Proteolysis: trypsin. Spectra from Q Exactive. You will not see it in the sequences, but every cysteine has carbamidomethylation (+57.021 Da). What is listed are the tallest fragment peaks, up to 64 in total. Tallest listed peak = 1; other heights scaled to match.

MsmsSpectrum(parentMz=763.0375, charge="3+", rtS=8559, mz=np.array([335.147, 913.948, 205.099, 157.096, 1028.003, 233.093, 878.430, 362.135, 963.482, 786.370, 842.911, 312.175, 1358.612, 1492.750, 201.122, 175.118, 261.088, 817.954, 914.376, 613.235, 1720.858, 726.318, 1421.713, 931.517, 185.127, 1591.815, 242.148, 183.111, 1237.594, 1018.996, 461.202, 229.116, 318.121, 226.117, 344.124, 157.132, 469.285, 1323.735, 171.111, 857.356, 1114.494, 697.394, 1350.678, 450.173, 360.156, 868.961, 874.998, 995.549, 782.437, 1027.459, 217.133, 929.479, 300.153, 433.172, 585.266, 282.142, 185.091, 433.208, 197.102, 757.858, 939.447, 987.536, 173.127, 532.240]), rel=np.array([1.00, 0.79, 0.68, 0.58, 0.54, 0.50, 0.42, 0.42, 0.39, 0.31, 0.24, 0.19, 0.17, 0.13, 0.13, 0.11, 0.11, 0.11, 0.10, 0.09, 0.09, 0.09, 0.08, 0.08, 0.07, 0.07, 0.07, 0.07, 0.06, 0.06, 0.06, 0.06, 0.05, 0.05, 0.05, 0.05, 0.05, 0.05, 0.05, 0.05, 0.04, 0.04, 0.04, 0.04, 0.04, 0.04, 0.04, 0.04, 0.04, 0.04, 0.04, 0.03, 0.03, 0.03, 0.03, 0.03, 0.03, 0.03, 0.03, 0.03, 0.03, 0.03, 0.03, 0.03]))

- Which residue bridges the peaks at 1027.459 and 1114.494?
  That is a gap of 87.035, so it matches serine (S) (residue mass 87.032).

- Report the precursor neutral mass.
  By the relation M = (m/z − 1.00728) × 3, M is 2286.091 Da.

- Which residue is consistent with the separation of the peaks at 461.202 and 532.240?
  Peak-to-peak difference 71.038; matches alanine (A), residue mass 71.037.

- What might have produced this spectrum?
  1. TMEVAALGRPFSLGMLYDCR - 99%

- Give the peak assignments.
  - int(AL-CO), 157.132
- int(VA), 171.111
- int(SL-CO), 173.127
- y1, 175.118
- int(SL-H2O), 183.111
- int(AL), 185.127
- int(SL), 201.122
- a2, 205.099
- int(EV), 229.116
- b2, 233.093
- int(VAA), 242.148
- int(ME), 261.088
- int(EVA-H2O), 282.142
- int(EVA), 300.153
- y2-NH3, 318.121
- y2, 335.147
- b3-H2O, 344.124
- int(MEV), 360.156
- b3, 362.135
- a4, 433.208
- y3, 450.173
- b4, 461.202
- b5, 532.240
- b6-H2O, 585.266
- y4, 613.235
- y5, 726.318
- y12++, 757.858
- y13++, 786.370
- y14++, 842.911
- y6, 857.356
- y15++, 878.430
- y16++, 913.948
- y7, 914.376
- b9, 929.479
- y17++, 963.482
- y18-H2O++, 1018.996
- y8, 1027.459
- y18++, 1028.003
- y9, 1114.494
- y11, 1358.612

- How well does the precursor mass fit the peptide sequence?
  The computed m/z is 763.0392; the error is therefore -2.3 ppm.

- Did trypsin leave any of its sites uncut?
  Zero.